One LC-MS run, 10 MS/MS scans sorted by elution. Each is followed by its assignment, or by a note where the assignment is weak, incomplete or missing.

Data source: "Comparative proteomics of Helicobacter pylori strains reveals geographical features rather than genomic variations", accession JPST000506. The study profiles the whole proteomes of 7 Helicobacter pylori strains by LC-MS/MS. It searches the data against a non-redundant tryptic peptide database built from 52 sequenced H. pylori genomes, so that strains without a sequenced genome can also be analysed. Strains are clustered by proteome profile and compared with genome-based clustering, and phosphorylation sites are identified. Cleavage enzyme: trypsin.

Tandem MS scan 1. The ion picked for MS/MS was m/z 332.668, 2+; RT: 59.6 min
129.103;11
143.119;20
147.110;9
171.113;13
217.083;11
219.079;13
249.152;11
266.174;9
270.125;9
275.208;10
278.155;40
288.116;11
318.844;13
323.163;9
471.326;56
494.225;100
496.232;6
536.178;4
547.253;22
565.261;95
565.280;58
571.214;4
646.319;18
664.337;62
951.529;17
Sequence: unknown
Observed mass: 663.321 Da

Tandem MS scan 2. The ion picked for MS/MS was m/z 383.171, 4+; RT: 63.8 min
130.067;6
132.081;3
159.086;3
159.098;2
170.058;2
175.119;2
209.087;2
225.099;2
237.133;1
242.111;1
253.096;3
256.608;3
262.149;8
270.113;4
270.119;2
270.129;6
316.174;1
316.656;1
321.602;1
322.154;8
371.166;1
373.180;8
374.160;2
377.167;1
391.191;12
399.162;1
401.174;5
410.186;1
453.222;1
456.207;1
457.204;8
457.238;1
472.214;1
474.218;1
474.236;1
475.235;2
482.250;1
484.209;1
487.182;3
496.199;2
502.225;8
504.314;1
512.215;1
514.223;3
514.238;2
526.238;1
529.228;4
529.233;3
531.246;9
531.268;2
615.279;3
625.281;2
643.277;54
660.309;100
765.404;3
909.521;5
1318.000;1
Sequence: no confident match
Observed mass: 1528.655 Da

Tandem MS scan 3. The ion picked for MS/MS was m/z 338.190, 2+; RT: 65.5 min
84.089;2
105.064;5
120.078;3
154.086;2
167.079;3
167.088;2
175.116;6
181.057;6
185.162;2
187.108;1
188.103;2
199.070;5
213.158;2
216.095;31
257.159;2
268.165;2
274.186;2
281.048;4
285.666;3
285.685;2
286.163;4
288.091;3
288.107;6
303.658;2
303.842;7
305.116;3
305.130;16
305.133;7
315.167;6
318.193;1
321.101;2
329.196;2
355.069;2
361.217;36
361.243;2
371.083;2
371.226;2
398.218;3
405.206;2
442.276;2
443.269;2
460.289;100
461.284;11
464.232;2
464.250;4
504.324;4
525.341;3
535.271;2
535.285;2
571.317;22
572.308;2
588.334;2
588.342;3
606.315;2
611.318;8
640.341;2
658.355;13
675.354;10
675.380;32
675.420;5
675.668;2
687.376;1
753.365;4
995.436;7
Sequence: unidentified
Observed mass: 674.365 Da

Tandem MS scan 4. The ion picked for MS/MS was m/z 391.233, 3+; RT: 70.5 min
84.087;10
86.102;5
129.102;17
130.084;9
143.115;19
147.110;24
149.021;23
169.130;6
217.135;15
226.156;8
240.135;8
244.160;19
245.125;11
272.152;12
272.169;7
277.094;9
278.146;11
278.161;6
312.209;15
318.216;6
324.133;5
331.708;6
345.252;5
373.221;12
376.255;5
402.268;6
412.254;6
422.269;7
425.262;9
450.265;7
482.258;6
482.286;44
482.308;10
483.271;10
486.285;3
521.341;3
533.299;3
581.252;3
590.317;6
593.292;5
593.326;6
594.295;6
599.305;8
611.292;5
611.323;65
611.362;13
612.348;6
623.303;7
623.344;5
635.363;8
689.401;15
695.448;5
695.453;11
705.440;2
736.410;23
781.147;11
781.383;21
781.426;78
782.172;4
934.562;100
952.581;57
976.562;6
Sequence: unidentified
Observed mass: 1170.677 Da

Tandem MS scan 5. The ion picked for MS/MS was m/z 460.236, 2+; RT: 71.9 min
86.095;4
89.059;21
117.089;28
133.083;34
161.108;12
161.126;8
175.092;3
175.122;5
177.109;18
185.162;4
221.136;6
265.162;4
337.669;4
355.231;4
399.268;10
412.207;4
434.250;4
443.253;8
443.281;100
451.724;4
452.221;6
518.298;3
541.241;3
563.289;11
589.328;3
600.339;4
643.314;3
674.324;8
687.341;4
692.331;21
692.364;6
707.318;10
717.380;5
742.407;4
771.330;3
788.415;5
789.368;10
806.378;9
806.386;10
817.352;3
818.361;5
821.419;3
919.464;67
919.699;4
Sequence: LNEEMKR (strong, 90%)
PTMs: none; Observed mass: 918.457 Da; Residues whose order the peaks leave open: M5-K6
Matched peaks: {"L/I immonium": 86.095, "y1": 175.122, "y5-H2O²⁺": 337.669, "y3": 434.250, "parent-NH3²⁺": 451.724, "y4": 563.289, "y5-H2O": 674.324, "y5": 692.331, "y6-NH3": 789.368, "y6": 806.386}

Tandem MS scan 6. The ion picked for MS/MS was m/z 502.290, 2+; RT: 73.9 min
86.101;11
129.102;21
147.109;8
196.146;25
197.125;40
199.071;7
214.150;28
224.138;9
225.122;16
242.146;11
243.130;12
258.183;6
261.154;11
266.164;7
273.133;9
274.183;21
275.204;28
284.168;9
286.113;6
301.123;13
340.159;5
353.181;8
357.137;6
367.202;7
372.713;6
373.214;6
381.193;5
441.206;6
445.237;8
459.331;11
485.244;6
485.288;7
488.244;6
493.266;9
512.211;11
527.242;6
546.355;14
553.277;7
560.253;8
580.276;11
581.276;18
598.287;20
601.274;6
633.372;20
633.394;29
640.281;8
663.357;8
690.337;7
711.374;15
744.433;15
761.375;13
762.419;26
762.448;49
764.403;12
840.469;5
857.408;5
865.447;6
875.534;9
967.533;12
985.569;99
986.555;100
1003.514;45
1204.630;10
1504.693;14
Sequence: QIESSAIKK (very strong, 98%)
PTMs: none; Protein: RNA polymerase sigma factor RpoD (rpoD, P55993); Location: 647-655; Organism: Helicobacter pylori; Observed mass: 1002.565 Da; Residues whose order the peaks leave open: A6-I7
Matched peaks: {"y1-H2O": 129.102, "b2-H2O": 224.138, "b2-NH3": 225.122, "b2": 242.146, "y2-NH3": 258.183, "y2": 275.204, "b3-H2O": 353.181, "y7-H2O²⁺": 372.713, "y7-NH3²⁺": 373.214, "b4-NH3": 441.206, "y4": 459.331, "b5-H2O": 527.242, "y5": 546.355, "b6-H2O": 598.287, "y6": 633.394, "b7-H2O": 711.374, "y7-H2O": 744.433, "y7": 762.448, "y8": 875.534}

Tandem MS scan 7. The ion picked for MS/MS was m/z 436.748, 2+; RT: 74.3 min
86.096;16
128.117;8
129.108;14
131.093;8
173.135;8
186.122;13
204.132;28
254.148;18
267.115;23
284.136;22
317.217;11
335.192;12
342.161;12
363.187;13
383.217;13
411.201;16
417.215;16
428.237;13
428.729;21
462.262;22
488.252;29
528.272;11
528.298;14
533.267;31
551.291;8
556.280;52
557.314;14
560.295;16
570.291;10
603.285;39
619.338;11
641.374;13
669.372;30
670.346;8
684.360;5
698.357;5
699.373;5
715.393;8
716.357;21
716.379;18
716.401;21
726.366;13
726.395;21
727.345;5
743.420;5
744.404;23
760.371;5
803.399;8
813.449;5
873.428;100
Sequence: RGVNELGK (weak, 40%)
Observed mass: 871.481 Da
Matched peaks: {"L/I immonium": 86.096, "y2-H2O": 186.122, "y2": 204.132, "y3": 317.217, "b6²⁺": 335.192, "parent-NH3²⁺": 428.237, "b5": 556.280, "y5": 560.295, "y6-H2O": 641.374, "b6": 669.372, "y7-NH3": 699.373, "y7": 716.401, "b7": 726.395}

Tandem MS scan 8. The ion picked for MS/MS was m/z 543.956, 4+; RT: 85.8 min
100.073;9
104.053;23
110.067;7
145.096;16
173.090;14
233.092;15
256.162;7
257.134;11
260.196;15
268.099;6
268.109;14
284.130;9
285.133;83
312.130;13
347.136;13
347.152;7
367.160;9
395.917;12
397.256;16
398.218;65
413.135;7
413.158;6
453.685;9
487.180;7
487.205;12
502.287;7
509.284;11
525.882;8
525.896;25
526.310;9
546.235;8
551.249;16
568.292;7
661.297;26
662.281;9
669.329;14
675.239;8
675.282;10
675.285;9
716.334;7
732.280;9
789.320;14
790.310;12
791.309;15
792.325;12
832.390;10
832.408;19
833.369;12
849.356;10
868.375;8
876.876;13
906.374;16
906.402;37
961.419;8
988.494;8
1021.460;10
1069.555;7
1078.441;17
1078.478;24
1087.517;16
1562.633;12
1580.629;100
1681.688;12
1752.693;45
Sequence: no reliable match
Observed mass: 2171.795 Da

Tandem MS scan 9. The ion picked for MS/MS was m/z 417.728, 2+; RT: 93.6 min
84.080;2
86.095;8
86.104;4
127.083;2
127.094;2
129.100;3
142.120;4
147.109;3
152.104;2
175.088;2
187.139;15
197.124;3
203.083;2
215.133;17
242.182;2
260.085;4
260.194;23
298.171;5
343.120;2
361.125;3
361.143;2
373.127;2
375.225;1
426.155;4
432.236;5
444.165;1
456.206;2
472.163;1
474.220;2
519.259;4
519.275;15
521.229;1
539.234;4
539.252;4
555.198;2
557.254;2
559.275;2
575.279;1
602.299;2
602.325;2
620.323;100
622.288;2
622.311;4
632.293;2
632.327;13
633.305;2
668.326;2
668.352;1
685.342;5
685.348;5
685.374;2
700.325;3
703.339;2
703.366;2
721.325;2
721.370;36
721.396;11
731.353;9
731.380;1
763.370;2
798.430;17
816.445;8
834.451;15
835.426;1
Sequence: LTTSGDLK (strong, 85%)
PTMs: none; Protein: Bifunctional enzyme IspD/IspF (ispDF, O25664); Location: 228-235; Organism: Helicobacter pylori; Observed mass: 833.441 Da; Residues whose order the peaks leave open: S4-G5, L7-K8
Matched peaks: {"K-NH3 immonium": 84.080, "L/I immonium": 86.095, "y1-H2O": 129.100, "internal SGD": 260.085, "y2": 260.194, "b3-H2O": 298.171, "y3": 375.225, "y5": 519.275, "b6-H2O": 557.254, "b6": 575.279, "y6-H2O": 602.325, "y6": 620.323, "y7-H2O": 703.366, "y7": 721.370, "parent": 834.451}

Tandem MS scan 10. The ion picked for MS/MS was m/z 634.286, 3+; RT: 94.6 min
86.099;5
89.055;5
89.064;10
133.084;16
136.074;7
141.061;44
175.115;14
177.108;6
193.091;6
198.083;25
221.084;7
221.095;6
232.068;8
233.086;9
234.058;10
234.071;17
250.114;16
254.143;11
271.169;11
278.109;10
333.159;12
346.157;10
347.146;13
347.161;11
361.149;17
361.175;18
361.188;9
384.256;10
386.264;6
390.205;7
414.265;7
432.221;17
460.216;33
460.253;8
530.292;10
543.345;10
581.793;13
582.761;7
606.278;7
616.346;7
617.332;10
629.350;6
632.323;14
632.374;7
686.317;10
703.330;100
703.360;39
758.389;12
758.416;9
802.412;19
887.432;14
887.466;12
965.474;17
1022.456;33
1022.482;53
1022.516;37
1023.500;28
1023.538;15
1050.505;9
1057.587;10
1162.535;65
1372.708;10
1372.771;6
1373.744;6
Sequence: not identified
Observed mass: 1899.836 Da